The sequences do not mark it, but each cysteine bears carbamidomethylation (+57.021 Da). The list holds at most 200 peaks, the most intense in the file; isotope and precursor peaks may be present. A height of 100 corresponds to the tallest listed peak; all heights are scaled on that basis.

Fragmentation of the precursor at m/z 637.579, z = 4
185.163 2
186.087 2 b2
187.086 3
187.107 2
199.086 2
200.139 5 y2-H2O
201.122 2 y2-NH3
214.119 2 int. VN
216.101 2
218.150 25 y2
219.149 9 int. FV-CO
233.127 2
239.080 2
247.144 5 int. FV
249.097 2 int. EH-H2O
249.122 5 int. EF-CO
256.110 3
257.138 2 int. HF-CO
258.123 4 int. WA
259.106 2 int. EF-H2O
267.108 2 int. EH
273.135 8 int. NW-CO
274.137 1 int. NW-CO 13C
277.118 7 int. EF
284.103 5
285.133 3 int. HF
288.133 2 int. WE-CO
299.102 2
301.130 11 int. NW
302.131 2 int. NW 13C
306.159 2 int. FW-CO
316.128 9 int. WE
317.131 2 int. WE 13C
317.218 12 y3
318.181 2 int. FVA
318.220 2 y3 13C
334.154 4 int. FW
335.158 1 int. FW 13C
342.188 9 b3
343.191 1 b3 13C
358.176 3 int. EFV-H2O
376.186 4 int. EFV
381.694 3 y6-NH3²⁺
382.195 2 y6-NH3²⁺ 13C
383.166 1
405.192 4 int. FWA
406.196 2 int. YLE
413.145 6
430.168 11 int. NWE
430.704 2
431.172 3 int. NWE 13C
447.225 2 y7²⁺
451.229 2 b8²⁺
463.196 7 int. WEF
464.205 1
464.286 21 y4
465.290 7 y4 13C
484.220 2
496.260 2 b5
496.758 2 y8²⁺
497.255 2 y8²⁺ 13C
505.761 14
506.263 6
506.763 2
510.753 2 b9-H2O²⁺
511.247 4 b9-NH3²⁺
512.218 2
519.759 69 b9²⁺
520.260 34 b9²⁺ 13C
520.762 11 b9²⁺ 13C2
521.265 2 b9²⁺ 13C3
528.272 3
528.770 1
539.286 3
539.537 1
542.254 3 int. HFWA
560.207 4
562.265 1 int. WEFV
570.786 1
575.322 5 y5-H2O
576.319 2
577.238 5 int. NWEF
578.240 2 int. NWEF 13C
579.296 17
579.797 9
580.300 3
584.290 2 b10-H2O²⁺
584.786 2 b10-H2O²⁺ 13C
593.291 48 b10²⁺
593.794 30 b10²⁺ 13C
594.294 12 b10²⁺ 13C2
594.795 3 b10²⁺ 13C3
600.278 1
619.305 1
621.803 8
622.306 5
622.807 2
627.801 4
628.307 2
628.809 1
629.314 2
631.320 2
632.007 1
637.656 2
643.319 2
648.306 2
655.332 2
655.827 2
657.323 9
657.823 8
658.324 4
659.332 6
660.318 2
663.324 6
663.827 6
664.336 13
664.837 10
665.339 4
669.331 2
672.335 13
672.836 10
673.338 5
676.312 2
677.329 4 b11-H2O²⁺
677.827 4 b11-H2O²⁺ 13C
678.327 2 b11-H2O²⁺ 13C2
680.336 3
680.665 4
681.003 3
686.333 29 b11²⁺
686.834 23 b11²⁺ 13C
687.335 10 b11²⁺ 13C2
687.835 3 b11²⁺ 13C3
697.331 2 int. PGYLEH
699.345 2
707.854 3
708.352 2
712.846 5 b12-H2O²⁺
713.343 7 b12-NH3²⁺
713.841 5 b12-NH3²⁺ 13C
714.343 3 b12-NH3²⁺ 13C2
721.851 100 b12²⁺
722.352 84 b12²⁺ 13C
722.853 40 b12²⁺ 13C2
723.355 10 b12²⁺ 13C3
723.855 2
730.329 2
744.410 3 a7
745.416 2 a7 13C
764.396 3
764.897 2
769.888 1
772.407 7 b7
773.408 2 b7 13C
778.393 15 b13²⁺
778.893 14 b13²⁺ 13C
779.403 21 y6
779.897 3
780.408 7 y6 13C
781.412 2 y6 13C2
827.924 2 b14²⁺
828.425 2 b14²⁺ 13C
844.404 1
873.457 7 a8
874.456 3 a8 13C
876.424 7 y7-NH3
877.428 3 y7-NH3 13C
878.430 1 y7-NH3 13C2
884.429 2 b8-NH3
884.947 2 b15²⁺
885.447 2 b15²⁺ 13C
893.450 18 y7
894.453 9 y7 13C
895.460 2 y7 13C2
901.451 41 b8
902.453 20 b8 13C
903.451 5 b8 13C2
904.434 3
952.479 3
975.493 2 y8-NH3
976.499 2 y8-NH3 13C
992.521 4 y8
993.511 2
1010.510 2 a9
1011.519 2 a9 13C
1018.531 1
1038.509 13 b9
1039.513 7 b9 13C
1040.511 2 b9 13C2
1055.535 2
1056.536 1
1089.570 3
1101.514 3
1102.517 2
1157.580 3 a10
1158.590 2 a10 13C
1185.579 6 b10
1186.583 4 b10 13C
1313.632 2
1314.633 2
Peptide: NARPGYLEHFWALVNWEFVAK, near certain, 99%
Mods: none; Elemental formula: C123H171N31O29; Theoretical neutral mass: 2546.2859 Da; Explained intensity: 77%; Bond coverage: 15 of 20

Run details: Sample from Escherichia coli. The digest was prepared with trypsin. Measured on Q Exactive (HCD).